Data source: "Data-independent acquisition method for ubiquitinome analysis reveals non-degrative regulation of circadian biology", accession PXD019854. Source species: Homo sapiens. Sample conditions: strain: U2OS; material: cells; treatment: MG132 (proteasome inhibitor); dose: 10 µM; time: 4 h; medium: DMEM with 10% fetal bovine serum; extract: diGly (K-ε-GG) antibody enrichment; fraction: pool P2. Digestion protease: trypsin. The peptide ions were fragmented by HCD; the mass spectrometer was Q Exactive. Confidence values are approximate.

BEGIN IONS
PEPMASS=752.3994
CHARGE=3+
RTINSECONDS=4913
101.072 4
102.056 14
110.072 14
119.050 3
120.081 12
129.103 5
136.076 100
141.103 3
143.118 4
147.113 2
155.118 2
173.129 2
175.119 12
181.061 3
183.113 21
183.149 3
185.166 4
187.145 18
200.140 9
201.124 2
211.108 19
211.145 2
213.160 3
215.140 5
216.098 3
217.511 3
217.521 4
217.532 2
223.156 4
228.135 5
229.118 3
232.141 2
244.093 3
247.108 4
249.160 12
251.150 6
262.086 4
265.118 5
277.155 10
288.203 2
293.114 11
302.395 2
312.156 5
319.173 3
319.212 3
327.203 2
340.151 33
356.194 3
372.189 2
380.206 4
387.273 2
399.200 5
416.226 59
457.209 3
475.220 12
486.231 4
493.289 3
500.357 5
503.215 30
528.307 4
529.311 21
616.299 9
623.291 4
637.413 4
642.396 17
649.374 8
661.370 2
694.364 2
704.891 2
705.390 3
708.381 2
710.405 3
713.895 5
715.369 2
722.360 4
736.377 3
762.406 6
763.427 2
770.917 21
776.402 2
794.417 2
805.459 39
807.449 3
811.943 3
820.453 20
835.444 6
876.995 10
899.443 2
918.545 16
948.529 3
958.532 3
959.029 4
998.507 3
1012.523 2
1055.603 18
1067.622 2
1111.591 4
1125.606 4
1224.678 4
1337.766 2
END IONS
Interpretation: [Gln->pyro-Glu]-QVEYLVNEK[GG]HIYLLPSGR (confidence 0.99)
Modifications: cyclisation to pyroglutamate on the N-terminus and a diglycine remnant of ubiquitin on K9
Chemical formula: C103H159N27O30
Calculated mass: 2254.1746 Da
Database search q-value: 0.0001
Protein's organism: Homo sapiens
Observed mass: 2254.176 Da
What each peak is: 101.07 [Q immonium]; 102.06 [E immonium]; 110.07 [H immonium]; 136.08 [Y immonium]; 175.12 [y1]; 183.11 [a2]; 183.15 [int. LP-CO]; 185.17 [int. LV-CO]; 201.12 [int. VE-CO]; 211.11 [b2]; 211.15 [int. LP]; 213.16 [int. LV]; 216.10 [int. NE-CO]; 223.16 [int. HI-CO]; 229.12 [int. VE]; 232.14 [y2]; 244.09 [int. NE]; 249.16 [int. YL-CO]; 251.15 [int. HI]; 265.12 [int. EY-CO]; 277.16 [int. YL]; 293.11 [int. EY]; 312.16 [a3]; 319.17 [y3]; 327.20 [int. LVN]; 340.15 [b3]; 372.19 [int. EK[GG]]; 380.21 [int. K[GG]H]; 399.20 [y4-NH3]; 416.23 [y4]; 475.22 [a4]; 486.23 [int. NEK[GG]]; 493.29 [int. K[GG]HI]; 503.22 [b4]; 528.31 [y9++]; 529.31 [y5]; 616.30 [b5]; 623.29 [int. NEK[GG]H]; 642.40 [y6]; 649.37 [y10++]; 704.89 [y11-H2O++]; 705.39 [y11-H2O++ M+1]; 713.90 [y11++]; 715.37 [b6]; 762.41 [y12-NH3++]; 770.92 [y12++]; 805.46 [y7]; 811.94 [y13-NH3++]; 820.45 [y13++]; 877.00 [y14++]; 918.55 [y8]; 958.53 [y15++]; 959.03 [y15++ M+1]; 1012.52 [b16++]; 1055.60 [y9]